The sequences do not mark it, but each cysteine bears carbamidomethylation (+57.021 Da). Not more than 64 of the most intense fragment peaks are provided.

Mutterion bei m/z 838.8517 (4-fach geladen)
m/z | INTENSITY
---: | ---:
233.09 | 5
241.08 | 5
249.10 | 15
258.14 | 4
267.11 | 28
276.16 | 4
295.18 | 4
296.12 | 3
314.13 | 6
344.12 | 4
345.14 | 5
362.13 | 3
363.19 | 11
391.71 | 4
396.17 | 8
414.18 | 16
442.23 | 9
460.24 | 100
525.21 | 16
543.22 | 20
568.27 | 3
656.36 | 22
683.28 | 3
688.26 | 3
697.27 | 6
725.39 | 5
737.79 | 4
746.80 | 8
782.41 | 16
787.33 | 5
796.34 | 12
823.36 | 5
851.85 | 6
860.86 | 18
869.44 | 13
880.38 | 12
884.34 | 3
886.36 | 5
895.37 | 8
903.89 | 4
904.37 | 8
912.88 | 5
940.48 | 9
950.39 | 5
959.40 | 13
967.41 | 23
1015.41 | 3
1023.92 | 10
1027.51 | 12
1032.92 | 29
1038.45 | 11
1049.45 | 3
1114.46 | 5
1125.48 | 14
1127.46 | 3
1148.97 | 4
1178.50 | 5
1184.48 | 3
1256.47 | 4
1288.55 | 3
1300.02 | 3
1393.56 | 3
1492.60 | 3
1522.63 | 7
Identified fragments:
249.10,b2-H2O
258.14,y2-H2O
267.11,b2
276.16,y2
296.12,int(PSE-H2O)
314.13,int(PSE)
345.14,int(ESQ)
363.19,y3
391.71,y8-H3PO4 2+
396.17,b3-H2O
414.18,b3
442.23,y4-H2O
460.24,y4
525.21,b4-H2O
543.22,b4
656.36,y6
688.26,b11-H2O 2+
697.27,b11 2+
725.39,y7-H3PO4
737.79,b12-H2O 2+
746.80,b12 2+
782.41,y8-H3PO4
787.33,b13-H2O 2+
796.34,b13 2+
823.36,y7
851.85,b14-H2O 2+
860.86,b14 2+
869.44,y9-H3PO4
880.38,y8
884.34,b7
895.37,b15-H2O 2+
904.37,b15 2+
940.48,y10-H3PO4
950.39,y9-NH3
959.40,b16-H2O 2+
967.41,y9
1023.92,b17-H2O 2+
1027.51,y11-H3PO4
1032.92,b17 2+
1038.45,y10
1114.46,b18 2+
1125.48,y11
1148.97,b19-H2O 2+
1184.48,b20-H2O 2+
1256.47,b10
1288.55,y12
1300.02,b23-H3PO4 2+
1492.60,b12
Ranked matches:
* EHFEPEDDQEHVVESQEYSASGS(+79.97)PVPSEK (prob. 0.99)
Modified residues: phosphorylation on S23
Theoretical neutral mass: 3351.3729 Da
Protein: AO13 ankyrin (unc-44, Q17343)
Species: Caenorhabditis elegans
Order not shown by the fragments: E1-H2, P5-D7, D8-E10, Q16-E17, P24-V25, E28-K29

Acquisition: The sample analysed here came from Caenorhabditis elegans. Recorded for this sample: material: whole animals, neuronal proteins labelled by TurboID; genotype: pan-neuronal pkc-1(A160E) gain of function; pan-neuronal TurboID; time: young adult; extract: streptavidin-enriched proteins, phosphopeptides. Digest: trypsin. Acquired on Q Exactive HF with HCD.